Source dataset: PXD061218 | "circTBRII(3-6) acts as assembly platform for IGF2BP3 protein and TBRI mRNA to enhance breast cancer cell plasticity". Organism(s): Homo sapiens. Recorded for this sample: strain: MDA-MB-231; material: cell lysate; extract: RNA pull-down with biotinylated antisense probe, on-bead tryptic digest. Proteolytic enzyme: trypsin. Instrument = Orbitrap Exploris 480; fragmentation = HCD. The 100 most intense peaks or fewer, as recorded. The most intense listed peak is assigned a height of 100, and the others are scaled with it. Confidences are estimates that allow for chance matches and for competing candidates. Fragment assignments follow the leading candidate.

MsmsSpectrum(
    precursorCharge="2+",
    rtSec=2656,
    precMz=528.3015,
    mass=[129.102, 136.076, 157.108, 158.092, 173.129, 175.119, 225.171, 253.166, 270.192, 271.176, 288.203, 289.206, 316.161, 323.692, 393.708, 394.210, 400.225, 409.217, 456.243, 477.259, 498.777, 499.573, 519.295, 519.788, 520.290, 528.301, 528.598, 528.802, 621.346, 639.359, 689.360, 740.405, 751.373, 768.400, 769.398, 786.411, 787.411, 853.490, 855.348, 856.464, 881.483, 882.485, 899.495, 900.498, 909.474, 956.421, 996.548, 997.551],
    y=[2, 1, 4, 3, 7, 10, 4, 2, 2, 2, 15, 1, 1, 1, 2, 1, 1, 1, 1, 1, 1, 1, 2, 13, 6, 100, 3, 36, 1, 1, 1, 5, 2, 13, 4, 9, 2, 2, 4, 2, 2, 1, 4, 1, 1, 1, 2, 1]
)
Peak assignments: 157.108 (y1-H2O), 158.092 (y1-NH3), 175.119 (y1), 253.166 (b2-NH3), 270.192 (b2), 271.176 (y2-NH3), 288.203 (y2), 289.206 (y2 13C), 393.708 (y7²⁺), 394.210 (y7²⁺ 13C), 519.295 (precursor-H2O²⁺), 519.788 (precursor-NH3²⁺), 520.290 (precursor-NH3²⁺ 13C), 528.301 (precursor²⁺), 528.802 (precursor²⁺ 13C), 621.346 (b6-H2O), 639.359 (b6), 689.360 (y6), 740.405 (a7), 751.373 (b7-NH3), 768.400 (b7), 769.398 (b7 13C), 786.411 (y7), 787.411 (y7 13C), 853.490 (a8), 881.483 (b8), 882.485 (b8 13C), 899.495 (y8), 900.498 (y8 13C)
Proposed peptide: RLPNGTELR
Assignment confidence: almost certain
Could also be: -
PTMs: none
Mass error: +0.1 ppm
Backbone bonds with an ion: 6 of 8
Source protein: DNA-3-methyladenine glycosylase (MPG, P29372)
Position in protein: 110-118
Taxon: Homo sapiens
Order not fixed by the main ion series: N4-T6